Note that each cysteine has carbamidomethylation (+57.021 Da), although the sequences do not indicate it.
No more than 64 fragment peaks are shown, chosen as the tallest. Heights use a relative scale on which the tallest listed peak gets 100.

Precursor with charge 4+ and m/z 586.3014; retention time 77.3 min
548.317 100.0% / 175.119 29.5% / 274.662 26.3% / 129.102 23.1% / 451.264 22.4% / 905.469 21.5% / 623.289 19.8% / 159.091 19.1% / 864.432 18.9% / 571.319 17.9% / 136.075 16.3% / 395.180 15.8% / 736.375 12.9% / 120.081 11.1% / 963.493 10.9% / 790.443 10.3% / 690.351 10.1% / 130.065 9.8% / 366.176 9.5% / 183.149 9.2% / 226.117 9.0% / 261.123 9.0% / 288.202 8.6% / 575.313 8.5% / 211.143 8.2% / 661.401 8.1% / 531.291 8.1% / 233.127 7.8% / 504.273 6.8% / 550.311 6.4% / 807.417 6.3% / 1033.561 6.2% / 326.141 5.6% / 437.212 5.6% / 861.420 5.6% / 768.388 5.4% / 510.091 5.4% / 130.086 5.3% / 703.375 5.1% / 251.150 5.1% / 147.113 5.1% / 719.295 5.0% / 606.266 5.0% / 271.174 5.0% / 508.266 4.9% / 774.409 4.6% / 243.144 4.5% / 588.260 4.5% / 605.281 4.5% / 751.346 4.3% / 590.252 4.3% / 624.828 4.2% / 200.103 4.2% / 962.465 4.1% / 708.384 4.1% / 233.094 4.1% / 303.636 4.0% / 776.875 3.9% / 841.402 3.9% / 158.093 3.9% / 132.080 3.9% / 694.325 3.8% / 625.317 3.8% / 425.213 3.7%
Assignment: WAHLDIAGVMTNKDEIPYLR
Assignment confidence: 0.99
Runners-up: nothing close
Mods: none
Molecular formula: C106H164N28O30S
Precursor mass error: -5.3 ppm
Share of listed intensity explained: 73%
Backbone bonds with an ion: 16 of 19
From protein: Cytosol aminopeptidase (Lap3, Q9CPY7)
Species: Mus musculus
Precursor neutral mass: 2341.176 Da
Residues the ladder does not order: W1-H3, T11-N12
Ions assigned:
136.075,imm. Y
158.093,y1-NH3+
159.091,imm. W
175.119,y1+
183.149,int. IP-CO
211.143,int. IP
233.094,int. MT
233.127,int. PY-CO
243.144,int. NK
251.150,int. HL
261.123,int. PY
271.174,y2-NH3+
274.662,y4++
288.202,y2+
366.176,int. HLD
395.180,b3+
437.212,int. AHLD
451.264,y3+
508.266,b4+
531.291,y4-NH3+
548.317,y4+
605.281,b5-H2O+
623.289,b5+
624.828,y10++
661.401,y5+
690.351,y11++
708.384,a6+
736.375,b6+
768.388,y13++
776.875,b14++
790.443,y6+
807.417,b7+
841.402,b15++
864.432,b8+
905.469,y7+
963.493,b9+
1033.561,y8+

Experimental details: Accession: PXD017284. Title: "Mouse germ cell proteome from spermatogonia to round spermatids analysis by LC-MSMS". organism=Mus musculus. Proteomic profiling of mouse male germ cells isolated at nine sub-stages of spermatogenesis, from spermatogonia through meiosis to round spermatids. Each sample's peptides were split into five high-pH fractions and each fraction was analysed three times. Digestion protease: trypsin. Instrument: Q Exactive HF (fragmentation by HCD).